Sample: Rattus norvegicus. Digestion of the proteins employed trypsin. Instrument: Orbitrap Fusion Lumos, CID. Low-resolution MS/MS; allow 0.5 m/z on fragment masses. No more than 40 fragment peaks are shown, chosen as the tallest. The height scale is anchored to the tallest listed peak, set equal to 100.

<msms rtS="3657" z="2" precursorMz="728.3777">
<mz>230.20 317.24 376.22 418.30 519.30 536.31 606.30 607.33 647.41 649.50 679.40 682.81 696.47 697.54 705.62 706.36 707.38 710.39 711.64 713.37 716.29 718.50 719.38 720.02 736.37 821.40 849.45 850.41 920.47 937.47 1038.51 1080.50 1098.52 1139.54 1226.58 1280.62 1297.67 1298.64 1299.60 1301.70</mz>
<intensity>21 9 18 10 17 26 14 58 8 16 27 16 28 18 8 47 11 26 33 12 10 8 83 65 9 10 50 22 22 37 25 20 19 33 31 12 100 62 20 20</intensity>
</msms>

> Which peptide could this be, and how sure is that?
[TMT6plex]-STTSNEAC[Carbamidomethyl]K[TMT6plex], probability 99%

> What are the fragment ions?
376.22,y1
536.31,y2
607.33,y3
736.37,y4
850.41,y5
937.47,y6
1038.51,y7
1139.54,y8
317.24,b1
418.30,b2
519.30,b3
606.30,b4
849.45,b6
920.47,b7
1080.50,b8
718.50,y4-H2O
821.40,a6
719.38,precursor-H2O^2+

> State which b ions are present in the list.
b1, b2, b3, b4, b6, b7 and b8.

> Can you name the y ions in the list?
y1, y2, y3, y4, y5, y6, y7 and y8.

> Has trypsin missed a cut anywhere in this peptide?
None.